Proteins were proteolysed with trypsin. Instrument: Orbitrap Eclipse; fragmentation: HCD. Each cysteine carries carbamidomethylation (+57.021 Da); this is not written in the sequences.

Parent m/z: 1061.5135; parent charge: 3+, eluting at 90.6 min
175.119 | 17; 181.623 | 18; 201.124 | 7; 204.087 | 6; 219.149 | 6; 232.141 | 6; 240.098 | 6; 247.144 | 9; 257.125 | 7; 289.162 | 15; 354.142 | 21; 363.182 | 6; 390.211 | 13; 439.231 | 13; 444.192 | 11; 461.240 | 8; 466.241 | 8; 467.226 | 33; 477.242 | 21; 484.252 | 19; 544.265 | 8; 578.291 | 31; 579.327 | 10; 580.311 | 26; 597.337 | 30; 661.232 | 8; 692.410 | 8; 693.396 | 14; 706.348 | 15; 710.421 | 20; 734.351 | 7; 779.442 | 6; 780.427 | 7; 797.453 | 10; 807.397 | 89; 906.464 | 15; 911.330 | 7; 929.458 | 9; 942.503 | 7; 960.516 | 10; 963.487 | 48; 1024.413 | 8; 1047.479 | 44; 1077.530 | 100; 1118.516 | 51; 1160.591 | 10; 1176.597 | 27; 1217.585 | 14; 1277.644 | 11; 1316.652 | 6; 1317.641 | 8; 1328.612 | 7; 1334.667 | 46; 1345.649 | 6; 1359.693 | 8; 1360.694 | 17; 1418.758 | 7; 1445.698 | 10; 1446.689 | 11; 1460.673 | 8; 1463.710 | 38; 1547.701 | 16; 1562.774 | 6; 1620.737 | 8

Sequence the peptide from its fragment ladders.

Since the precursor at m/z 1061.5135 has charge 3+, its neutral mass is 3181.519 Da.

y ladder, read from the C-terminal end, beginning with water plus a proton (19.018):
y1 175.119: +156.101 = R
y2 232.141: +57.022 = G
y3 289.162: +57.021 = G
y4 390.211: +101.049 = T
y5 477.242: +87.031 = S
y6 578.291: +101.049 = T
y7 706.348: +128.057 = Q
y8 807.397: +101.049 = T
y9 906.464: +99.067 = V
y10 963.487: +57.023 = G
y11 1077.530: +114.043 = N
y12 1176.597: +99.067 = V
y13 1277.644: +101.047 = T
y14 1334.667: +57.023 = G
y15 1463.710: +129.043 = E
y16 1562.774: +99.064 = V
Last y -> MH+ (whole peptide): 1619.75 = residues not identified by this step

b ions in order from the N-terminus, measured from a proton (1.007):
b2 257.125: +256.118 = a mass that would fit Q + Q
b4 484.252: +227.127 = a gap, perhaps A + R, or L/I + N, or Q + V
b5 597.337: +113.085 = L/I
b6 710.421: +113.084 = L/I
b7 797.453: +87.032 = S
b8 960.516: +163.063 = Y
b10 1160.591: +200.075 = a gap, perhaps A + E
b 1620.737: +460.146 = residues not identified by this step

From these steps alone: [256.118][227.127]LLSY[200.075][460.146]VEGTVNGVTQTSTGGR. Leu and Ile weigh the same, so both are written L.

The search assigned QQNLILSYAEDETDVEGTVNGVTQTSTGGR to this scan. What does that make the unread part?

256.118 = QQ (calculated 256.117)
227.127 = NL (calculated 227.127)
200.075 = AE (calculated 200.080)
460.146 = DETD (calculated 460.144)
The whole peptide comes to 3181.501 Da, against 3181.519 measured.

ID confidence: near certain
Interpreted peaks: {"175.119": "y1+", "201.124": "internal-LS", "232.141": "y2+", "240.098": "b2-NH3+", "257.125": "b2+", "289.162": "y3+", "354.142": "b3-NH3+", "390.211": "y4+", "466.241": "b4-H2O+", "467.226": "b4-NH3+", "477.242": "y5+", "484.252": "b4+", "578.291": "y6+", "579.327": "b5-H2O+", "580.311": "b5-NH3+", "597.337": "b5+", "692.410": "b6-H2O+", "693.396": "b6-NH3+", "706.348": "y7+", "710.421": "b6+", "779.442": "b7-H2O+", "780.427": "b7-NH3+", "797.453": "b7+", "807.397": "y8+", "906.464": "y9+", "942.503": "b8-H2O+", "960.516": "b8+", "963.487": "y10+", "1077.530": "y11+", "1160.591": "b10+", "1176.597": "y12+", "1277.644": "y13+", "1316.652": "y14-H2O+", "1317.641": "y14-NH3+", "1334.667": "y14+", "1445.698": "y15-H2O+", "1446.689": "y15-NH3+", "1463.710": "y15+", "1562.774": "y16+", "1620.737": "b14+"}
Probable second peptide in the scan: FVVDLSDQVAPTDIEEGMR [z=2] - b2+ 247.144, y3+ 363.182, b4+ 461.240, y6+ 734.351, y9+ 1047.479, y10+ 1118.516, y11+ 1217.585, y12+ 1345.649, y13+ 1460.673, y14+ 1547.701